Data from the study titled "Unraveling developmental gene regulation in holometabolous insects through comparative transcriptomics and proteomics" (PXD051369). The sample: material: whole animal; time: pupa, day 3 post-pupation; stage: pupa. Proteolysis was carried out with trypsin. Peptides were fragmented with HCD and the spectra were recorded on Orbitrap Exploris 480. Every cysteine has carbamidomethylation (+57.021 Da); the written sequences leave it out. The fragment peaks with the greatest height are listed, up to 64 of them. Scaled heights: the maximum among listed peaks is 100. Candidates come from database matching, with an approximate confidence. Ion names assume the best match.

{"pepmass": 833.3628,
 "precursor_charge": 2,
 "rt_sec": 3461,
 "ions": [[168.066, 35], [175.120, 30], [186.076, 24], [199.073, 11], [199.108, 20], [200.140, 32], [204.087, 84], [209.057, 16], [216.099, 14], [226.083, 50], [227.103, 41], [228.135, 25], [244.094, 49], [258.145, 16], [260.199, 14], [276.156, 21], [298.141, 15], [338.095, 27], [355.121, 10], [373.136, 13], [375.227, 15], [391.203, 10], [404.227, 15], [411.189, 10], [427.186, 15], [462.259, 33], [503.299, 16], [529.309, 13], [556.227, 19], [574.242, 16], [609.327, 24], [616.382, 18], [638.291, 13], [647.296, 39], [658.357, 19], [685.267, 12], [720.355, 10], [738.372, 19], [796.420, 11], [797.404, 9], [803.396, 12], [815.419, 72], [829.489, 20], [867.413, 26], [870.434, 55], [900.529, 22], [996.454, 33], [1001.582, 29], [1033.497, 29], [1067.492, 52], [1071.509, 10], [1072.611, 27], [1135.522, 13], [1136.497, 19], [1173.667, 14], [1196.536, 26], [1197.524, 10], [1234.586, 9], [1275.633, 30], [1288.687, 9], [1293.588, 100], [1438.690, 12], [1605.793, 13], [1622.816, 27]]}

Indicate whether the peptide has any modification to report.
Negative.

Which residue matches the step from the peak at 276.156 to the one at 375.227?
The gap equals 99.071 and corresponds to valine (V), which has a residue mass of 99.068.

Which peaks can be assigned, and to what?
[(276.156, "y2"), (375.227, "y3"), (462.259, "y4"), (609.327, "y5"), (738.372, "y6"), (867.413, "y7"), (996.454, "y8"), (1067.492, "y9"), (1196.536, "y10"), (1293.588, "y11"), (647.296, "y11^2"), (244.094, "b2"), (373.136, "b3"), (258.145, "y2-H2O"), (720.355, "y6-H2O"), (638.291, "y11-H2O^2"), (226.083, "b2-H2O"), (216.099, "a2"), (298.141, "internal PEA"), (427.186, "internal EPEA"), (556.227, "internal PEAEE"), (685.267, "internal PEAEEE")]

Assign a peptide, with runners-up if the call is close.
ENEPEAEEEFSVEK (near certain, 99%)
Probable co-eluting peptide: NLYGGKYPDEPLSGR/2 at m/z 833.42, with y1 175.120, b2 228.135, y5 529.309, y6 658.357, y8 870.434, y9 1033.497, b11 1234.586, y12 1275.633